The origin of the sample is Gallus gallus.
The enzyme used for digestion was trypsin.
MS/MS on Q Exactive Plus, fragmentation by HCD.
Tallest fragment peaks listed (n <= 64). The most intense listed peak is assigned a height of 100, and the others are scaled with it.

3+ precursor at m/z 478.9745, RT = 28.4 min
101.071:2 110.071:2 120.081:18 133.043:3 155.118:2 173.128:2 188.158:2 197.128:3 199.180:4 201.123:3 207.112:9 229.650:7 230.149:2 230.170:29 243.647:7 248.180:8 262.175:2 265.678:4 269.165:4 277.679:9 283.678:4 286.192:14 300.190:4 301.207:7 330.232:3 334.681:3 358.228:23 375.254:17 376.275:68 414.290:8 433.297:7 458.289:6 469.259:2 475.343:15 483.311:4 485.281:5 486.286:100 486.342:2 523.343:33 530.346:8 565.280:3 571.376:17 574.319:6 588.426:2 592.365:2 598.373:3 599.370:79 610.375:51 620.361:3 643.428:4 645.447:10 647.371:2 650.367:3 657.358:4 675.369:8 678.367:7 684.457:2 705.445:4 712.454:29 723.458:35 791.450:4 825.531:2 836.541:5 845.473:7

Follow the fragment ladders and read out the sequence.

Since the precursor at m/z 478.9745 has charge 3+, its neutral mass is 1433.902 Da.

For the y series, read from the C-terminus and start from water plus a proton (19.018):
y1 376.275: +357.257 = K(+229.16)
y2 523.343: +147.068 = F
y3 610.375: +87.032 = S
y4 723.458: +113.083 = L/I
y5 836.541: +113.083 = L/I
Gap from the last y ion to MH+: 598.37 = a gap (residues unknown)

b series, N-terminal residue first, counted from a proton (1.007):
b1 358.228: +357.221 = Q with the terminal +229.16
b2 486.286: +128.058 = Q
b3 599.370: +113.084 = L/I
b4 712.454: +113.084 = L/I
b5 825.531: +113.077 = L/I
Remaining mass between the last b ion and MH+ - H2O: 591.37 = a gap (residues unknown)

The match is the peptide (tmt)-QQIILSFK(tmt). Its calculated mass is 1433.901 Da. The steps do not tell L from I, so the letters chosen there are not shown by the ladders.

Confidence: 0.99
Peaks accounted for: immonium Q (101.071); immonium F (120.081); internal LS-CO (173.128); internal LS (201.123); intact tag (230.170); y2 2+ (262.175); a1 (330.232); b1 (358.228); y1 (376.275); a2 (458.289); b2-NH3 (469.259); b2 (486.286); y2 (523.343); y7-H2O 2+ (530.346); a3 (571.376); y3-H2O (592.365); b3 (599.370); y3 (610.375); a4 (684.457); y4-H2O (705.445); b4 (712.454); y4 (723.458); b5 (825.531); y5 (836.541)